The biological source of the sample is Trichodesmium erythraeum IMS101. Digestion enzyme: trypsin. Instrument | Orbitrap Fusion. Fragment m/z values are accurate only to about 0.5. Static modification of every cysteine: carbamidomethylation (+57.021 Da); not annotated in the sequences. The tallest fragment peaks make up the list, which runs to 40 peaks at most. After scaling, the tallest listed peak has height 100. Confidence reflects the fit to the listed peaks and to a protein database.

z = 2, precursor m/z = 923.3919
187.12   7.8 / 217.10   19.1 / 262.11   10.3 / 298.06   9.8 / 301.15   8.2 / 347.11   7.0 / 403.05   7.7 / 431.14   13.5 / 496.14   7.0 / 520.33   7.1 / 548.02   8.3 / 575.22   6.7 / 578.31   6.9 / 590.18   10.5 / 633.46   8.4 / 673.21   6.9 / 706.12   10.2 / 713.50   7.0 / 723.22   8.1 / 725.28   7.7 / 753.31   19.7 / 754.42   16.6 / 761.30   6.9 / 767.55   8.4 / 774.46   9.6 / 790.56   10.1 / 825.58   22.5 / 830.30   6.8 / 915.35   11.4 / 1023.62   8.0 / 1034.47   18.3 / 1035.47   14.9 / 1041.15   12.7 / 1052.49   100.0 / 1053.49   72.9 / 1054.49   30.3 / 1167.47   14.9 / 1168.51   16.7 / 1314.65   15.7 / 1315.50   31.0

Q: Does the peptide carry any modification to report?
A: Nope.

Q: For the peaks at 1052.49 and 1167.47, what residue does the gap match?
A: The gap equals 114.98 and corresponds to aspartate (D), which has a residue mass of 115.03.

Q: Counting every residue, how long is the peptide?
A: 16 residues.

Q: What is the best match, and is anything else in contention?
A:
  TDEGEFDPSDYNTISR, 99%

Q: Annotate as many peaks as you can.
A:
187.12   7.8 [none] / 217.10   19.1 [b_2] / 262.11   10.3 [y_2] / 298.06   9.8 [none] / 301.15   8.2 [none] / 347.11   7.0 [none] / 403.05   7.7 [b_4] / 431.14   13.5 [none] / 496.14   7.0 [none] / 520.33   7.1 [none] / 548.02   8.3 [none] / 575.22   6.7 [y_10-H2O^2+] / 578.31   6.9 [none] / 590.18   10.5 [y_5] / 633.46   8.4 [none] / 673.21   6.9 [none] / 706.12   10.2 [none] / 713.50   7.0 [y_12-H2O^2+] / 723.22   8.1 [none] / 725.28   7.7 [none] / 753.31   19.7 [y_6] / 754.42   16.6 [none] / 761.30   6.9 [none] / 767.55   8.4 [none] / 774.46   9.6 [none] / 790.56   10.1 [none] / 825.58   22.5 [none] / 830.30   6.8 [none] / 915.35   11.4 [p-NH3^2+] / 1023.62   8.0 [none] / 1034.47   18.3 [y_9-H2O] / 1035.47   14.9 [none] / 1041.15   12.7 [none] / 1052.49   100.0 [y_9] / 1053.49   72.9 [y_9 13C] / 1054.49   30.3 [none] / 1167.47   14.9 [y_10] / 1168.51   16.7 [none] / 1314.65   15.7 [y_11] / 1315.50   31.0 [none]

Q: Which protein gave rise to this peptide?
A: DUF1156 domain-containing protein (Tery_3117, Q10ZS4), residues 267 to 282.

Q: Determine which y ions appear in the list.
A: y2, y5, y6, y9, y10 and y11.

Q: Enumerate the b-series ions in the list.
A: b2 and b4.

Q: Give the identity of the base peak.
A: Assignment for m/z 1052.49: y_9, i.e. the last 9 residues (PSDYNTISR), charge 1+.